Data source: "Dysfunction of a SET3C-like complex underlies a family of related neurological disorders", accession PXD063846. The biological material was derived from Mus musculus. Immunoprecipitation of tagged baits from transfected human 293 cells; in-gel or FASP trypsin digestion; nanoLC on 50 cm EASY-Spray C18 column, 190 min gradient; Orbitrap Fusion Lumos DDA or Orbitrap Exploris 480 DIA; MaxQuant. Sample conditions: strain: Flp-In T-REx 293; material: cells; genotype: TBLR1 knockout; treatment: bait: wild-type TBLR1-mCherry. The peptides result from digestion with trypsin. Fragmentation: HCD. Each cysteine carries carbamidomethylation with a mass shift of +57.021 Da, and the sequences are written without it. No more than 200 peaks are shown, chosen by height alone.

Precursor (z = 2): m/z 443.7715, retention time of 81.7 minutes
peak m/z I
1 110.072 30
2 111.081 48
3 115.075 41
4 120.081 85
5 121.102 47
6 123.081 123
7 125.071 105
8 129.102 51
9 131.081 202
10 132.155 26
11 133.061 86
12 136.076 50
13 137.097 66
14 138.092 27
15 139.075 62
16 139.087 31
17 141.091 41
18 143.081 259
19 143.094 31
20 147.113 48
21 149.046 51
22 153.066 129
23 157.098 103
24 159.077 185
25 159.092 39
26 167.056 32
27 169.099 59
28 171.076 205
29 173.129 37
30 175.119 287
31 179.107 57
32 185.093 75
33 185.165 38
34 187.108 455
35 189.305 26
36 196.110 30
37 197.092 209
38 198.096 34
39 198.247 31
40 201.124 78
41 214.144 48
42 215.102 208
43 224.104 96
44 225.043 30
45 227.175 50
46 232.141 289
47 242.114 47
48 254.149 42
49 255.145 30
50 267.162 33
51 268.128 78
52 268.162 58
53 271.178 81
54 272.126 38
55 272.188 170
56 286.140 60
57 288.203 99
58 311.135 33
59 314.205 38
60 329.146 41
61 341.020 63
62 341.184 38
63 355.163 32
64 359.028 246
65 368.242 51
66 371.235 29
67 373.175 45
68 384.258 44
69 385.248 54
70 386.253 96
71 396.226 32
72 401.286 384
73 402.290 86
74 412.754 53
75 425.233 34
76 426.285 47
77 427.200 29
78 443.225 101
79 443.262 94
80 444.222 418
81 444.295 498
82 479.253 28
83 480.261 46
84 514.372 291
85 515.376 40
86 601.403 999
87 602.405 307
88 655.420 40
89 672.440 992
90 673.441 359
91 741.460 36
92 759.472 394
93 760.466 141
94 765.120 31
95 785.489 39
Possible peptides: {"[+26.0157]-TSASIILR": "probable, 85%", "none of these": "outside chance, 15%"}
Precursor error: +0.1 ppm; Share of listed intensity explained: 54%; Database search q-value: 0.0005; Precursor neutral mass: 885.528 Da
Fragment ions:
131.08  SA-CO internal
159.08  SA internal
173.13  SI-CO internal
175.12  y1
187.11  a2
197.09  b2-H2O
198.10  b2-H2O+i
201.12  SI internal
215.10  b2
227.18  II internal
268.13  b3-H2O
271.18  y2-NH3
286.14  b3
288.20  y2
314.21  SII internal
355.16  b4-H2O
371.24  y7-H2O²⁺
373.18  b4
384.26  y3-NH3
401.29  y3
402.29  y3+i
514.37  y4
515.38  y4+i
601.40  y5
602.41  y5+i
655.42  y6-NH3
672.44  y6
673.44  y6+i
741.46  y7-H2O
759.47  y7